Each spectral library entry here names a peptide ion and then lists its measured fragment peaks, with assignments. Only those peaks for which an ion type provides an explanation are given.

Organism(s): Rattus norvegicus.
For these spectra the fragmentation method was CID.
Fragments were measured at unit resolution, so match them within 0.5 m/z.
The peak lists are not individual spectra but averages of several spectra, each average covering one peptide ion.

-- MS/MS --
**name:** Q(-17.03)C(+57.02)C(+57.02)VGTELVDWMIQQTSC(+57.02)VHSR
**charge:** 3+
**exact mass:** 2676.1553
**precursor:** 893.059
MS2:
1074.5: 1000 y18 2+
531.2: 765 b4
432.1: 747 b3
1102.5: 724 y9
887.0: 675 p-H2O 3+
995.0: 659 y16 2+
1215.6: 557 y10
272.1: 480 b2
974.4: 473 y8
846.4: 471 y7
1123.5: 450 y19 2+
399.2: 442 y3
745.3: 430 y6
1346.7: 377 y11
1647.7: 361 y13
1746.8: 290 y14
588.2: 262 b5
262.2: 218 y2
658.3: 218 y5
Reliability: 99%

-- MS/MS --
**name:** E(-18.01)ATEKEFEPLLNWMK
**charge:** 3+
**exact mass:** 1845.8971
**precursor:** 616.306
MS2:
901.6: 1000 y7
691.4: 648 y5
451.3: 442 y7 2+
670.4: 383 b6
946.5: 360 b8
817.5: 357 b7
804.5: 268 y6
578.3: 253 y4
652.4: 205 b6-H2O
928.5: 183 b8-H2O
799.4: 136 b7-H2O
464.3: 116 y3
395.2: 111 b4-H2O
635.4: 49 b11 2+
523.3: 40 b5-H2O
642.4: 28 a6
Reliability: 99%

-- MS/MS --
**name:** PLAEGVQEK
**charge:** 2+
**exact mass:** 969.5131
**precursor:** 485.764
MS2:
760.4: 1000 y7
183.2: 490 a2
873.5: 450 y8
560.4: 383 y5
258.1: 299 y2-H2O
386.2: 292 y3-H2O
689.4: 283 y6
211.2: 216 b2
404.2: 183 y3
671.4: 159 y6-H2O
468.3: 119 b5
276.2: 109 y2
282.2: 103 b3
503.3: 81 y4
567.4: 76 b6
539.3: 65 a6
742.4: 63 y7-H2O
543.3: 55 y5-NH3
411.3: 42 b4
450.3: 38 b5-H2O
129.1: 38 y1-H2O
147.1: 36 y1
383.2: 29 a4
Reliability: 99%

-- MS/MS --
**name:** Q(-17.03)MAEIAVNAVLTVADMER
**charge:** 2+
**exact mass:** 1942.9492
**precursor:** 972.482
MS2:
934.5: 1000 y8
821.4: 582 y7
627.3: 537 b6
911.5: 533 b9
443.2: 447 b4
1317.7: 419 y12
556.3: 411 b5
1388.7: 404 y13
435.2: 397 y3
1218.6: 327 y11
1033.5: 289 y9
621.3: 232 y5
Reliability: 99%